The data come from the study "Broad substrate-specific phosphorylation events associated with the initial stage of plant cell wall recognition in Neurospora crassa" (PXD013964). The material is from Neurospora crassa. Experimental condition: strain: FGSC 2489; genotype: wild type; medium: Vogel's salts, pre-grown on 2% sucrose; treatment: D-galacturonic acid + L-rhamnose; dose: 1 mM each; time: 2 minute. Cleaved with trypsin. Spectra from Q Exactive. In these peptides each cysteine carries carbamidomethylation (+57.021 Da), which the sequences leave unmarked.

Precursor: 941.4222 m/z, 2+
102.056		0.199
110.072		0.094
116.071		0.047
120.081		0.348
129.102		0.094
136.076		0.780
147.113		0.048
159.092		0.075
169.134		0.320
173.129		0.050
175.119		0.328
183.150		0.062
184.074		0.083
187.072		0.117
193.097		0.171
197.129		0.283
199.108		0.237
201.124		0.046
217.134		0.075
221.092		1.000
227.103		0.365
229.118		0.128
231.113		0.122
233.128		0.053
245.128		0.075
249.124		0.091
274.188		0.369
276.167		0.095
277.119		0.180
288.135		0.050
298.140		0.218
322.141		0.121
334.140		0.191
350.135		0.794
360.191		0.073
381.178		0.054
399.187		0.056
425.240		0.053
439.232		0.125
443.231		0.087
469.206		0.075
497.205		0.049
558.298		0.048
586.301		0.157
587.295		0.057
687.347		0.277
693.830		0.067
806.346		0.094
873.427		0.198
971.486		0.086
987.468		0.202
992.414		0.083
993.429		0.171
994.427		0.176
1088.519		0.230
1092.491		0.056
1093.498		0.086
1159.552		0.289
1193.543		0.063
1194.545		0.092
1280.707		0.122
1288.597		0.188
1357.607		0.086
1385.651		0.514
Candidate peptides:
#1 YGEFPEATNWTFYTR - 0.99
Modified residues: none
Monoisotopic mass: 1880.8370 Da
Intensity explained: 71%
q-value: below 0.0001
Source protein: Protein transport protein sec31 (sec31, Q873A1)
Protein positions: 289-303
Species: Neurospora crassa
Fragment assignments:
102.06	imm. E
120.08	imm. F
136.08	imm. Y
159.09	imm. W
175.12	y1
187.07	int GE
193.10	a2
199.11	int PE-CO
217.13	int FP-CO
221.09	b2
227.10	int PE
231.11	int TF-H2O
245.13	int FP
249.12	int TF
276.17	y2
277.12	int EF
288.14	int WT
298.14	int PEA
322.14	a3
334.14	int GEF
350.14	b3
399.19	int PEAT
439.23	y3
469.21	a4
497.21	b4
586.30	y4
687.35	y5
873.43	y6
987.47	y7
1088.52	y8
1159.55	y9
1288.60	y10
1385.65	y11